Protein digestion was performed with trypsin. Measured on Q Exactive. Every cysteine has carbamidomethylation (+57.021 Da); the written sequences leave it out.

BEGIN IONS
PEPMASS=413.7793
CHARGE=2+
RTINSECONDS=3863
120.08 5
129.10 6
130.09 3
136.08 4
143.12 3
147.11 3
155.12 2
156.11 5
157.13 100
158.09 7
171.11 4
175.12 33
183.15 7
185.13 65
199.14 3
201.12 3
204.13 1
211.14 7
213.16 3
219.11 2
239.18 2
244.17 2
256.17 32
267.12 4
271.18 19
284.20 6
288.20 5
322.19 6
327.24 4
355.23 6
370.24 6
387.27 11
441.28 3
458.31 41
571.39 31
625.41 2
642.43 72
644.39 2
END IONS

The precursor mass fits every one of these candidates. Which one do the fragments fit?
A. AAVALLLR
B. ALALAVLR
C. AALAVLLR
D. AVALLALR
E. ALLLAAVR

B
The counts of b and y ions that match are 2 for A, 8 for B, 4 for C, 4 for D and 3 for E.

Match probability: 99%
Marked peaks: 143.12 -> int(AV-CO), 157.13 -> a2+, 158.09 -> y1-NH3+, 171.11 -> int(AV), 175.12 -> y1+, 185.13 -> b2+, 213.16 -> int(VL), 256.17 -> b3+, 271.18 -> y2-NH3+, 284.20 -> int(LAV), 288.20 -> y2+, 355.23 -> int(ALAV), 370.24 -> y3-NH3+, 387.27 -> y3+, 441.28 -> y4-NH3+, 458.31 -> y4+, 571.39 -> y5+, 625.41 -> y6-NH3+, 642.43 -> y6+